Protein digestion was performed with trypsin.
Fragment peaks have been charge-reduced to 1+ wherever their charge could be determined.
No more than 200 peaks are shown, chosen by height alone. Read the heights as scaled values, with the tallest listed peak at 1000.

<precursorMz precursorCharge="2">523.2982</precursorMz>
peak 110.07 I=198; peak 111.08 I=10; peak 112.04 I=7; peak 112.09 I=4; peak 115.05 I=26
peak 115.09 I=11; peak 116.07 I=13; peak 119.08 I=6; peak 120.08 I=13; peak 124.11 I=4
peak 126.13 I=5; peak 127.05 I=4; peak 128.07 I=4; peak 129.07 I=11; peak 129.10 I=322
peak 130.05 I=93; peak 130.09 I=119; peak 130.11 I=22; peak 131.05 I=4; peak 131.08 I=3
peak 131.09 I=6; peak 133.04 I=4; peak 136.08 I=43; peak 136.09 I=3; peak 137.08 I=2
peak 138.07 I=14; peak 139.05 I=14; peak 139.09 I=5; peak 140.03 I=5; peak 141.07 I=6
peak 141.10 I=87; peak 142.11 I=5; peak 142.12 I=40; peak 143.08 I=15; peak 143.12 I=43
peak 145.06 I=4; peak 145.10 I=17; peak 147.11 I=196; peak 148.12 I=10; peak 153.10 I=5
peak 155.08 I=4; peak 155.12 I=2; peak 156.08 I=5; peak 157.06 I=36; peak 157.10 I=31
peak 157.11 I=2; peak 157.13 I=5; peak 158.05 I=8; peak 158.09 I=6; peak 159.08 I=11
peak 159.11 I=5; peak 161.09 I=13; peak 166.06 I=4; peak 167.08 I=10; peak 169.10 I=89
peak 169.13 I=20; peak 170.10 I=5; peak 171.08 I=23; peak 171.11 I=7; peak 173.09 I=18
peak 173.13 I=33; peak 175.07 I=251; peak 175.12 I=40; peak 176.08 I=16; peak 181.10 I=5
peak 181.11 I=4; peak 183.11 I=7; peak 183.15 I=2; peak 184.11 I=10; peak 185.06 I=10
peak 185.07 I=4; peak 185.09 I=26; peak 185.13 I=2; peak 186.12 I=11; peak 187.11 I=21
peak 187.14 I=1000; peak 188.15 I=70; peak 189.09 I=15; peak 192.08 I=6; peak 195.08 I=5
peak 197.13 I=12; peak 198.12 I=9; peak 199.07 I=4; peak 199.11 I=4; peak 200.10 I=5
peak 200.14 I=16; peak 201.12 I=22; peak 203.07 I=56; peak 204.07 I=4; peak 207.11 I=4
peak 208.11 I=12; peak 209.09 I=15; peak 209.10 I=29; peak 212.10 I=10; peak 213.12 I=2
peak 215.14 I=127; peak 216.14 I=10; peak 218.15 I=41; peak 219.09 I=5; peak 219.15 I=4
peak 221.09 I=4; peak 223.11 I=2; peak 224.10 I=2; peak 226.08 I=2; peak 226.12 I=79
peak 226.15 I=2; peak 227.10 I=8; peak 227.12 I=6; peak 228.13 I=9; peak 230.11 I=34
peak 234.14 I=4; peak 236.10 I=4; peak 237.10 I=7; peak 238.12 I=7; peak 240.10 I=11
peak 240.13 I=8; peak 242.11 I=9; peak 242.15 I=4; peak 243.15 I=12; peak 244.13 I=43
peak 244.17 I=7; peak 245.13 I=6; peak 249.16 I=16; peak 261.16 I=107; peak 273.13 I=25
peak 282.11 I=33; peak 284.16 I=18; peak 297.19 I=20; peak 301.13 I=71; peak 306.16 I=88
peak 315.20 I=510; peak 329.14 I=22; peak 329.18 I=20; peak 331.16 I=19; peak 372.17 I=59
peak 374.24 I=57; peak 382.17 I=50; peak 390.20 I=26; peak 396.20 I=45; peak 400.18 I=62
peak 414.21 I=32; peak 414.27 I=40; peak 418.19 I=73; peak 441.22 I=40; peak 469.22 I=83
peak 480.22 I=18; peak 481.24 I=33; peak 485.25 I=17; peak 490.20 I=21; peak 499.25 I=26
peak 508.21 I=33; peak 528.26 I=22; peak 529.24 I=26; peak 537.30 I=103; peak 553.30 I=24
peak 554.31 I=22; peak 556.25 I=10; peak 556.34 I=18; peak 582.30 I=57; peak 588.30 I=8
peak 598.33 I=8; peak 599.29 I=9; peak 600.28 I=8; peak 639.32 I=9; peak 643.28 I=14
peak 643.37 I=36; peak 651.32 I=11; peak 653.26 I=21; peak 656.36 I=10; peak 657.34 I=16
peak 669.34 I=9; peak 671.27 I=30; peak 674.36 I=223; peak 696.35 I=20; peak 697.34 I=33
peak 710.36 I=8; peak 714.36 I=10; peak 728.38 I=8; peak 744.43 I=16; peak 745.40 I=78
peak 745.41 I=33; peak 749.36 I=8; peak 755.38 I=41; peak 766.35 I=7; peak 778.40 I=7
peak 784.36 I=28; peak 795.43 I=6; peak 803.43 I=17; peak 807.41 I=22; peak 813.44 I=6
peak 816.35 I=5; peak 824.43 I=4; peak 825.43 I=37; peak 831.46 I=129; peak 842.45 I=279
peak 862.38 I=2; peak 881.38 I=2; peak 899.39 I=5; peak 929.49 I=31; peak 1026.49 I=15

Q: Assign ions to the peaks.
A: 129.10 -> y1-H2O+, 130.09 -> y1-NH3+, 130.11 -> y1-H2O+ iso1, 147.11 -> y1+, 148.12 -> y1+ iso1, 187.14 -> a2+, 188.15 -> a2+ iso1, 197.13 -> b2-H2O+, 200.14 -> y2-H2O+, 201.12 -> y2-NH3+, 212.10 -> SAA-H2O internal, 215.14 -> b2+, 216.14 -> b2+ iso1, 218.15 -> y2+, 219.15 -> y2+ iso1, 230.11 -> SAA internal, 242.15 -> AAV internal, 284.16 -> b3-H2O+, 297.19 -> y3-H2O+, 315.20 -> y3+, 329.18 -> SAAV internal, 331.16 -> TSAA internal, 414.27 -> y4+, 556.34 -> y6+, 643.37 -> y7+, 744.43 -> y8+, 831.46 -> y9+

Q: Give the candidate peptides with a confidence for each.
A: TISTSAAVPAK, 0.99

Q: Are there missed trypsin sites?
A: None.